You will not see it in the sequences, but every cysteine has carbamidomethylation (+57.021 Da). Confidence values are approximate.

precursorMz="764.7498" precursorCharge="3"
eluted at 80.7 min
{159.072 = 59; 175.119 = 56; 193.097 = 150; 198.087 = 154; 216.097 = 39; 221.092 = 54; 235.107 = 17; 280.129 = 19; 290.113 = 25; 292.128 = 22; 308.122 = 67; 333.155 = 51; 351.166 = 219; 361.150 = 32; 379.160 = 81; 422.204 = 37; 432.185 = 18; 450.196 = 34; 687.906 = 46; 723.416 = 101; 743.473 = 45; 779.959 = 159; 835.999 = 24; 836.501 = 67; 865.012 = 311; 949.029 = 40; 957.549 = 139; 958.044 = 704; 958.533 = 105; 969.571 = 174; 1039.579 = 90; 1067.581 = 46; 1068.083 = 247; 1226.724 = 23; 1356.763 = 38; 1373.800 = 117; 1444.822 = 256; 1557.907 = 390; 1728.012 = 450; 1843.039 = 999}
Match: ASGYADGLLAFTRPEIIVSGVR (prob. 0.99)
Modifications: none | Chemical formula: C103H166N28O31 | Precursor mass error: +0.1 ppm | Matched intensity: 64% | Bond coverage: 12 of 21 | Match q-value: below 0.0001 | Protein match: Epoxide hydrolase N-terminal domain-containing protein (SMACR_06535, A0A8S8ZZL2) | Protein positions: 475-496 | Protein's organism: Sordaria macrospora | Precursor neutral mass: 2291.228 Da | Residues whose order the peaks leave open: A1-S2, A10-F11, T12-R13, P14-E15, I16-V21
Ion assignments: 175.119 [y1] | 193.097 [int GY-CO] | 198.087 [b3-H2O] | 216.097 [b3] | 221.092 [int GY] | 235.107 [int YA] | 290.113 [int SGY-H2O] | 292.128 [int GYA] | 308.122 [int SGY] | 351.166 [a4] | 361.150 [b4-H2O] | 379.160 [b4] | 422.204 [a5] | 432.185 [b5-H2O] | 450.196 [b5] | 743.473 [y7] | 835.999 [y15^2] | 949.029 [y18-NH3^2] | 957.549 [y18^2] | 969.571 [y9] | 1067.581 [y20^2] | 1226.724 [y11] | 1356.763 [y12-NH3] | 1444.822 [y13] | 1557.907 [y14] | 1728.012 [y16] | 1843.039 [y17]

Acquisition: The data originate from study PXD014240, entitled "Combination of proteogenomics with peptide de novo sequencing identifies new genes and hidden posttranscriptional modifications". Species: Sordaria macrospora. The sample: strain: R19027 (wild type); genotype: wild type; genome: PRJNA391581; material: mycelium; time: 7 days; medium: BMM liquid medium; method: trypsin digestion, pH 8. Protease for the digest: trypsin.